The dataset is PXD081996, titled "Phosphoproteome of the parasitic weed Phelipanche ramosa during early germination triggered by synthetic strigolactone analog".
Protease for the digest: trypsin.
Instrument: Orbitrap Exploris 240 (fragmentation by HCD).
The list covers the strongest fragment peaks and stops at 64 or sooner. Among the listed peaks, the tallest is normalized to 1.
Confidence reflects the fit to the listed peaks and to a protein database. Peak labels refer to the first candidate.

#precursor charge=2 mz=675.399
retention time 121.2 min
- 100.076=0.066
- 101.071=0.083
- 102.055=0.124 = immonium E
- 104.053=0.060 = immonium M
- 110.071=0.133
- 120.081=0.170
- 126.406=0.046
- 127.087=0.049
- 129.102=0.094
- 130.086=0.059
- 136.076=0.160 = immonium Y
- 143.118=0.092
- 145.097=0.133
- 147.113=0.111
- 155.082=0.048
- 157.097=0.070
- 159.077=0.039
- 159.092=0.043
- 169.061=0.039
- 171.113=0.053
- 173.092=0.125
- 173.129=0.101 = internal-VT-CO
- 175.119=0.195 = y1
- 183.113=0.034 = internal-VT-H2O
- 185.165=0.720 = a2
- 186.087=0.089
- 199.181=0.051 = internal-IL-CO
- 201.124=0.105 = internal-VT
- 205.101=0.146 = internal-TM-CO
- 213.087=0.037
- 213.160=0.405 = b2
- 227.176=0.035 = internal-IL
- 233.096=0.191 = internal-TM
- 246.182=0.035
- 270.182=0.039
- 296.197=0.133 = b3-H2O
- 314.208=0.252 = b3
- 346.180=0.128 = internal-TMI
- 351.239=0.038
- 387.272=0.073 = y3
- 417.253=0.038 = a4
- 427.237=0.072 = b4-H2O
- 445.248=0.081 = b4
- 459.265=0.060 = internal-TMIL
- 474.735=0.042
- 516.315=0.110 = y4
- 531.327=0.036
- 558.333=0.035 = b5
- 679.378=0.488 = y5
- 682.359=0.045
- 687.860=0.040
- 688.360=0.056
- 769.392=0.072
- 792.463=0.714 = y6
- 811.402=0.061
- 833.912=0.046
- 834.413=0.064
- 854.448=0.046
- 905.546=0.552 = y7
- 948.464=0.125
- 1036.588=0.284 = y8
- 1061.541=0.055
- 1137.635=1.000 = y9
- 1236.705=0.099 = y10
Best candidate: IVTMILYEVLR
Assignment confidence: 99%
Alternative assignments: -
PTMs: none; Bonds covered: 9 of 10; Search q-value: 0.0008; Precursor neutral mass: 1348.783 Da; Stretches of unproven order: V9-L10